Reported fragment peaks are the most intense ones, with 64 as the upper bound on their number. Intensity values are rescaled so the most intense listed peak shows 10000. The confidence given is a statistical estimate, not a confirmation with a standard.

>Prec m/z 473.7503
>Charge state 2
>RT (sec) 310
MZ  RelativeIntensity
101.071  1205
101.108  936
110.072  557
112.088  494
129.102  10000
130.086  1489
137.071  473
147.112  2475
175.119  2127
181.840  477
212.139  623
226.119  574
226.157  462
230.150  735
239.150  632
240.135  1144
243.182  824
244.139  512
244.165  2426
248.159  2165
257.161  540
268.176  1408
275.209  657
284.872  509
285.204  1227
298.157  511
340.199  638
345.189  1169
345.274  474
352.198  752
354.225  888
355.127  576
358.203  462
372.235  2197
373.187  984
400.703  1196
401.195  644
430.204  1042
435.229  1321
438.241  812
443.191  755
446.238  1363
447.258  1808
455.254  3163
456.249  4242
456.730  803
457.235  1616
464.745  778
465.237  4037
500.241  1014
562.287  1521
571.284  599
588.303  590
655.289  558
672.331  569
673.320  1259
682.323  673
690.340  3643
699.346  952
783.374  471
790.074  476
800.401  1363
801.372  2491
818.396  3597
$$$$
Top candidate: KQQDAQTK
Est. probability: 99%
Modified residues: none
Chemical formula: C38H67N13O15
Calculated mass: 945.4880 Da
Precursor error: -2.0 ppm
Bond coverage: 7 of 7
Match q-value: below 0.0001
From protein: Thioredoxin domain-containing protein (Amuc_1484, B2UL33)
Location: 86-93
Taxon: Akkermansia muciniphila
Order not shown by the fragments: none
Interpreted peaks: 101.071 (Imm-Q), 101.108 (a1), 129.102 (y1-H2O), 130.086 (y1-NH3), 147.112 (y1), 230.150 (y2-H2O), 239.150 (b2-H2O), 240.135 (b2-NH3), 248.159 (y2), 257.161 (b2), 358.203 (y3-H2O), 400.703 (b7(2+)), 401.195 (y7-NH3(2+)), 443.191 (QQDA internal), 447.258 (y4), 464.745 (prec-H2O(2+)), 465.237 (prec-NH3(2+)), 500.241 (b4), 562.287 (y5), 571.284 (b5), 672.331 (y6-H2O), 673.320 (y6-NH3), 682.323 (b6-NH3), 690.340 (y6), 699.346 (b6), 783.374 (b7-NH3), 800.401 (b7), 801.372 (y7-NH3), 818.396 (y7)

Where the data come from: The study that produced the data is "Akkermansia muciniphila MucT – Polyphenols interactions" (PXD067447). The biological source of the sample is Akkermansia muciniphila ATCC BAA-835. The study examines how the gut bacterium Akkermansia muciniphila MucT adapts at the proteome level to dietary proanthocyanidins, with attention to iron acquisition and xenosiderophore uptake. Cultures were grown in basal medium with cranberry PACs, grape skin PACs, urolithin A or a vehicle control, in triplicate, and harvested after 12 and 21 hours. The sample: strain: MucT (ATCC BAA-835); material: cells; medium: basal medium; treatment: vehicle control; time: 21 h. The enzyme used for digestion was trypsin. MS instrument: Orbitrap Exploris 480 | fragmentation: HCD.